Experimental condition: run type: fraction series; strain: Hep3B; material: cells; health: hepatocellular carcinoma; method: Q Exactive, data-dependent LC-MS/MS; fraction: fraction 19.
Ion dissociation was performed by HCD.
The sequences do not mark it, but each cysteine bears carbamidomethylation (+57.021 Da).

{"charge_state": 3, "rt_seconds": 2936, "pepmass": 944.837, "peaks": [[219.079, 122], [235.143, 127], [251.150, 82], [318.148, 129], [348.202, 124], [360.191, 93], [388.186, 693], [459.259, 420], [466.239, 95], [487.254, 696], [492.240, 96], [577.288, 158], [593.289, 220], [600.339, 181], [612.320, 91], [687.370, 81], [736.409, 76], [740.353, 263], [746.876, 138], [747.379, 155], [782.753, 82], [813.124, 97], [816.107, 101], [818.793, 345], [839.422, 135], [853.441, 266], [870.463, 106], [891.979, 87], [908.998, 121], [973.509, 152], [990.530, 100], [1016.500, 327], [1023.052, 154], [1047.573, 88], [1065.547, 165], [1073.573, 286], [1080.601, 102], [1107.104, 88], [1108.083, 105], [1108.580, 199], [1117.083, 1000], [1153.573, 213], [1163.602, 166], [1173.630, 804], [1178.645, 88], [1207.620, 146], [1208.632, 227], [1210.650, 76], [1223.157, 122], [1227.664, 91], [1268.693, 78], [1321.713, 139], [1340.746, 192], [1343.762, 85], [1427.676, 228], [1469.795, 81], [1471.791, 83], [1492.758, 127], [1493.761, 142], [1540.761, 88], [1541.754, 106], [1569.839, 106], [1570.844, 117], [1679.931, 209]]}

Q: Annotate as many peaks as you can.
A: 492.240 y5, 593.289 y6 +T, 740.353 y7 +F, 853.441 y8 +L, 1016.500 y9 +Y, 1153.573 y10 +H, 577.288 y10^2, 1492.758 y13 +PLE, 746.876 y13^2, 973.509 y17^2, 1023.052 y18^2 +V, 1073.573 y19^2 +T, 1117.083 y20^2 +S, 1173.630 y21^2 +I, 1223.157 y22^2 +V, 388.186 b3 +(-17.03)-QIY, 487.254 b4 +V, 600.339 b5 +I, 687.370 b6 +S, 1340.746 b12, 1679.931 b15 +PLE, 908.998 b16^2 +H, 990.530 b17^2 +Y, 1108.083 y20-18^2, 1108.580 y20-17^2, 870.463 b8-17, 360.191 a3, 459.259 a4, 747.379 y13^2 iso1, 1493.761 y13 iso1

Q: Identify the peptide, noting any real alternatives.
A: (-17.03)-QIYVISTVTRPVPLEHYLFTGNSSK
Conf.: 99%
Runners-up: -

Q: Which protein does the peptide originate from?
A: Superkiller complex protein 2 (SKIC2, Q15477), residues 474 to 498.

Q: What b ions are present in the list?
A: b3, b4, b5, b6, b12, b15, b16 and b17.

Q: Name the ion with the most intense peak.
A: You are looking at y20^2 at m/z 1117.083, which corresponds to the last 20 residues (STVTRPVPLEHYLFTGNSSK), charge 2+.

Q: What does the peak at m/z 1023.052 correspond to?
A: The identity of the m/z 1023.052 peak is y18^2: the last 18 residues (VTRPVPLEHYLFTGNSSK), charge 2+.